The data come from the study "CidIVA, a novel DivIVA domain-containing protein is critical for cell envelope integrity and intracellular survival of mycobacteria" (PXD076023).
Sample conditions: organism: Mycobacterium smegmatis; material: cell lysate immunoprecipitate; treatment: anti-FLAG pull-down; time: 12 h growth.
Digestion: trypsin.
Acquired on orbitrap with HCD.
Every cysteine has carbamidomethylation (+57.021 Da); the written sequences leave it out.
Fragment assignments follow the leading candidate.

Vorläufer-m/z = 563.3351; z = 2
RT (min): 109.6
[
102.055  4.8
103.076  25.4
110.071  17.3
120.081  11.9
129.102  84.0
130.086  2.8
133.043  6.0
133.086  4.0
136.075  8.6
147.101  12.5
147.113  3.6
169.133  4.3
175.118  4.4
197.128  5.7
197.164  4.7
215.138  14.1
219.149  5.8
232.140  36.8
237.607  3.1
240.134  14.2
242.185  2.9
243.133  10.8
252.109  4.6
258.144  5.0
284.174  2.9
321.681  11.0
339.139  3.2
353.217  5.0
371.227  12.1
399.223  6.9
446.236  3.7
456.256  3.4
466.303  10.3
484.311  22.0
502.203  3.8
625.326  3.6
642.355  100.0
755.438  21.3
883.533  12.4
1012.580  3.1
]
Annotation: 175.12 [y1 +R], 232.14 [y2 +G], 446.24 [y4 +VD], 642.36 [y6 +PV], 321.68 [y6^2], 755.44 [y7 +L], 883.53 [y8 +K], 1012.58 [y9 +E], 243.13 [b2 +IE], 371.23 [b3 +K], 484.31 [b4 +L], 625.33 [y6-NH3], 353.22 [b3-H2O], 466.30 [b4-H2O], 215.14 [a2], 169.13 [int(PV-CO)], 197.13 [int(PV)], 240.13 [int(EK-H2O)], 242.19 [int(KL)], 258.14 [int(EK)], 102.06 [Imm-E]
First choice: IEKLPVVDGR (confidence 0.99)
Formula: C50H88N14O15
Calculated mass: 1124.6554 Da
Precursor error: +0.3 ppm
Intensity explained: 59%
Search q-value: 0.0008
Order taken from the database: P5-V6, V7-D8